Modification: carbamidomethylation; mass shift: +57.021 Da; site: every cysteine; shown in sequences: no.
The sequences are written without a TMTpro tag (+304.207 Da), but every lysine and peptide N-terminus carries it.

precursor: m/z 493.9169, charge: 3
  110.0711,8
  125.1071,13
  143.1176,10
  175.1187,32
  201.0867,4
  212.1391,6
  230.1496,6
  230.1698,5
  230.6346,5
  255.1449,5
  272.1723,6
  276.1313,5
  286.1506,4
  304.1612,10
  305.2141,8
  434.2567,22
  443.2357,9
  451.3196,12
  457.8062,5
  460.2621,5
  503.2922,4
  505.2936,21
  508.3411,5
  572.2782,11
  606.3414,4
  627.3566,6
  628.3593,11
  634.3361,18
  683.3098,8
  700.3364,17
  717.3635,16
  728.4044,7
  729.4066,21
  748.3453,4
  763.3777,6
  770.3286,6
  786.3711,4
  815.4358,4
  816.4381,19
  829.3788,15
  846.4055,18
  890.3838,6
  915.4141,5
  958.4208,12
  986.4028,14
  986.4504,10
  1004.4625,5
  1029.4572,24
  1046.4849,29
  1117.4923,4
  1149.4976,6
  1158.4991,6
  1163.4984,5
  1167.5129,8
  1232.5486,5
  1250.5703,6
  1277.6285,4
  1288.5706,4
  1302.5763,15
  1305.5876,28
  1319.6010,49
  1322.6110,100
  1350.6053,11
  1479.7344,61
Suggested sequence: EAEEQERER
Confidence: high
Next best: -
Modified residues: only the fixed ones
Elemental formula: C53[13C]7H99N17[15N]2O24
Cleavages seen: 7 of 8
Protein match: A-kinase anchoring protein 17A (Akap17a, A0AAA9WW07)
Taxon: Mus musculus
Precursor neutral mass: 1478.729 Da
Order taken from the database: Q5-E6
Fragment annotation: 1479.73 -> parent, 175.12 -> y1, 1046.48 -> y8, 1029.46 -> y8-NH3, 434.26 -> b1, 505.29 -> b2, 634.34 -> b3, 846.41 -> y6, 700.34 -> y5-NH3, 717.36 -> y5, 829.38 -> y6-NH3, 958.42 -> y7-NH3, 572.28 -> y4-NH3, 304.16 -> y2, 443.24 -> y3-NH3, 305.21 -> tag ion, 763.38 -> b4, 460.26 -> y3, 230.63 -> y3++, 286.15 -> y2-H2O, 606.34 -> a3

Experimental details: Taxon: Mus musculus. Sample conditions: material: chondrocytes; extract: total protein (unenriched); fraction: 09. The digesting enzyme was trypsin. Spectra from Orbitrap Fusion Lumos.